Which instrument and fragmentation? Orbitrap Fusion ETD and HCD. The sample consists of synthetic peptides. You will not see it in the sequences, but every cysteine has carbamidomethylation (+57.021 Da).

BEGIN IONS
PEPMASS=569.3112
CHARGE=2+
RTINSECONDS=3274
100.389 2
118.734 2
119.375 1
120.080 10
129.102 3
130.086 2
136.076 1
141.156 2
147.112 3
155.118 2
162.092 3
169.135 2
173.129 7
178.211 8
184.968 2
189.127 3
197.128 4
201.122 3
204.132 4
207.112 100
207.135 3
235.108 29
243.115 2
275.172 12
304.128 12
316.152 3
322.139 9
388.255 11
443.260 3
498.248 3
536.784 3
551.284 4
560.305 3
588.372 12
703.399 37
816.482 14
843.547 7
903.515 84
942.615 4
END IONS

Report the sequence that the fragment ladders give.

Neutral precursor mass: 1136.608 Da, from m/z 569.3112 at charge 2+.

From the C-terminus, the y series, with water plus one proton (19.018) as its origin:
y1 147.112: +128.094 = K
y2 204.132: +57.020 = G
y3 275.172: +71.040 = A
y4 388.255: +113.083 = L/I
y6 588.372: +200.117 = a gap consistent with L/I + S, or T + V
y7 703.399: +115.027 = D
y8 816.482: +113.083 = L/I
y9 903.515: +87.033 = S
Gap from the last y ion to MH+: 234.10 = a gap consistent with A + Y, or F + S, or H + P

b ions in order from the N-terminus, measured from a proton (1.007):
b2 235.108: +234.101 = a gap consistent with A + Y, or F + S, or H + P
b3 322.139: +87.031 = S

Partial sequence: (234.101 Da)SLD(200.117 Da)LAGK. Mass does not tell L from I, so L stands for either.

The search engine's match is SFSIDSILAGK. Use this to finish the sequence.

Gap 234.101 -> SF (234.100)
Gap 200.117 -> SI (200.116)
The peptide's calculated mass is 1136.608 Da.

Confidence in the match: 0.99
Annotated peaks: 120.080 F immonium, 129.102 y1-H2O, 130.086 y1-NH3, 147.112 y1, 173.129 int. SI-CO, 201.122 int. SI, 204.132 y2, 207.112 a2, 235.108 b2, 275.172 y3, 304.128 b3-H2O, 316.152 int. SID, 322.139 b3, 388.255 y4, 443.260 y9-H2O 2+, 560.305 precursor-H2O 2+, 588.372 y6, 703.399 y7, 816.482 y8, 903.515 y9